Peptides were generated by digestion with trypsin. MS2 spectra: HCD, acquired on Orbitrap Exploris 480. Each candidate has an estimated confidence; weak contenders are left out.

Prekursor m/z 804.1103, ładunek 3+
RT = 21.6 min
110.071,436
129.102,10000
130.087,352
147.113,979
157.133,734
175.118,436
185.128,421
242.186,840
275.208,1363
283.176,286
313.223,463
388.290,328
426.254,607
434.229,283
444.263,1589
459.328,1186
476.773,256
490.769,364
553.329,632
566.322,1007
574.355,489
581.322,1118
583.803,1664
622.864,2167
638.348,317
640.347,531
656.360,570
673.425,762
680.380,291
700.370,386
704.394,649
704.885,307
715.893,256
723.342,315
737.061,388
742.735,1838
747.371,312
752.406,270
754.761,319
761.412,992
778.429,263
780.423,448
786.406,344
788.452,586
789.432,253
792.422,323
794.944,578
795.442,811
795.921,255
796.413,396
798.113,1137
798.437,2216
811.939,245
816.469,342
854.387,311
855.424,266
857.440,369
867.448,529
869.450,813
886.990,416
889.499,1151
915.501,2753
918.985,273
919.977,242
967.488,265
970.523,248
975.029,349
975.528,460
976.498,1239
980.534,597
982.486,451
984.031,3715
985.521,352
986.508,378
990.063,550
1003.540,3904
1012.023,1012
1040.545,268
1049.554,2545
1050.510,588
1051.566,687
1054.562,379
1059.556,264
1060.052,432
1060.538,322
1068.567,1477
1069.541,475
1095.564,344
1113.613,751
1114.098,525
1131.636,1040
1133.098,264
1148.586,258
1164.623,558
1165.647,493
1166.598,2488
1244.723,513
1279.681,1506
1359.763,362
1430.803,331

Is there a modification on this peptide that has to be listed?
None to report.

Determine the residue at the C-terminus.
Lysine [K].

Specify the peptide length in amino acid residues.
23 residues in total.

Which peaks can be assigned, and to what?
147.113,y1 +K
275.208,y2 +K
388.290,y3 +L
459.328,y4 +A
574.355,y5 +D
673.425,y6 +V
788.452,y7 +D
889.499,y8 +T
1003.540,y9 +N
1131.636,y10 +K
566.322,y10 2+
1244.723,y11 +L
622.864,y11 2+
680.380,y12 2+ +D
715.893,y13 2+ +A
886.990,y17 2+
915.501,y18 2+ +G
984.031,y19 2+ +H
1049.554,y20 2+ +M
742.735,y21 3+ +K
185.128,b2 +AL
313.223,b3 +K
444.263,b4 +M
581.322,b5 +H
638.348,b6 +G
796.413,b8 +GT
867.448,b9 +A
434.229,b9 2+
980.534,b10 +L
490.769,b10 2+
1051.566,b11 +A
1166.598,b12 +D
583.803,b12 2+
1279.681,b13 +L
640.347,b13 2+
704.394,b14 2+ +K
761.412,b15 2+ +N
811.939,b16 2+ +T
869.450,b17 2+ +D
918.985,b18 2+ +V
976.498,b19 2+ +D
1012.023,b20 2+ +A
1068.567,b21 2+ +L
129.102,y1-H2O
130.087,y1-NH3
986.508,y9-NH3
975.029,y19-H2O 2+
1040.545,y20-H2O 2+
426.254,b4-H2O
1148.586,b12-H2O
752.406,b15-H2O 2+
967.488,b19-H2O 2+
1059.556,b21-H2O 2+
1060.052,b21-NH3 2+
157.133,a2
553.329,a5
798.437,prec-NH3 3+
242.186,internal-LK
110.071,Imm-H
975.528,y19-H2O 2+ iso1

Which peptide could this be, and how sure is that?
ALKMHGGTALADLKNTDVDALKK [secure, 99%]